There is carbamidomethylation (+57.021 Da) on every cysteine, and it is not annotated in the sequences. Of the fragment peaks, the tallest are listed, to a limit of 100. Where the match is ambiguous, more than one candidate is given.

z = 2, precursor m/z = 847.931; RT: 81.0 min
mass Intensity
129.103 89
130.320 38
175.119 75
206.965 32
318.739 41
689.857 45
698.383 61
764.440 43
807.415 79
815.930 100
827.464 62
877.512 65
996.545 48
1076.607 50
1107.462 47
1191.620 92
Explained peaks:
mz,ion
175.119,y1
764.440,y6
815.930,precursor-CH4SO^2
877.512,y7
1076.607,y9
1191.620,y10
Candidates, best first:
- M[Oxidation]NNKDQALIFELSR (confidence 90%)
Modified residues: oxidation on M1
Monoisotopic mass: 1693.8458 Da
Intensity explained: 44%
Bonds covered: 5 of 13
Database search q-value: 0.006
Protein: Probable glycine dehydrogenase (decarboxylating) subunit 2 (gcvPB, A0ABM5LYY3)
Species: Bacillus atrophaeus
Neutral mass: 1693.847 Da
Residues the ladder does not order: M1-K4, Q6-A7, I9-S13

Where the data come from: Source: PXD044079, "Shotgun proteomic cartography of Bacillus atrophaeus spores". The sample originates from Bacillus atrophaeus ATCC 9372. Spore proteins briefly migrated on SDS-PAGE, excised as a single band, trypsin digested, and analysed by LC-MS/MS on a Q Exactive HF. Sample conditions: strain: ATCC 9372; material: spores; extract: SDS-PAGE single band, trypsin digest. Protein digestion was performed with trypsin. The peptides were measured on Q Exactive HF.